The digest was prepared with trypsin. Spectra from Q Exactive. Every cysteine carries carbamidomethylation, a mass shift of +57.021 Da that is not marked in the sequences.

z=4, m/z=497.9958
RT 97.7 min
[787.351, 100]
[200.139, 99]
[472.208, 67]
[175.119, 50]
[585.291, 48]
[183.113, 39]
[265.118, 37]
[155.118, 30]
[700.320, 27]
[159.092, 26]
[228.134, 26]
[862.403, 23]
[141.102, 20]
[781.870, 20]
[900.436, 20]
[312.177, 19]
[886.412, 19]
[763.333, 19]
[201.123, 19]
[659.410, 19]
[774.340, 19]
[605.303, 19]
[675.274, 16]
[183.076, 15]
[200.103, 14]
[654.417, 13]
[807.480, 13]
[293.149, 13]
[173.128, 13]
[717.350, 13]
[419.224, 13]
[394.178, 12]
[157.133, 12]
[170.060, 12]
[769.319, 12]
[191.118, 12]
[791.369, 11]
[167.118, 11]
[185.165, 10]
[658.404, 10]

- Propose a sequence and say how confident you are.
  1. NLAQEYRDVISDICHR (firm)

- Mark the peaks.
  - int(IS-CO), 173.128
- y1, 175.119
- int(IS-H2O), 183.113
- int(AQ), 200.103
- a2, 200.139
- int(IS), 201.123
- b2, 228.134
- y4^2, 293.149
- y2, 312.177
- y6^2, 394.178
- y3, 472.208
- y4, 585.291
- y5, 700.320
- y11^2, 717.350
- y12^2, 781.870
- y6, 787.351
- y7, 900.436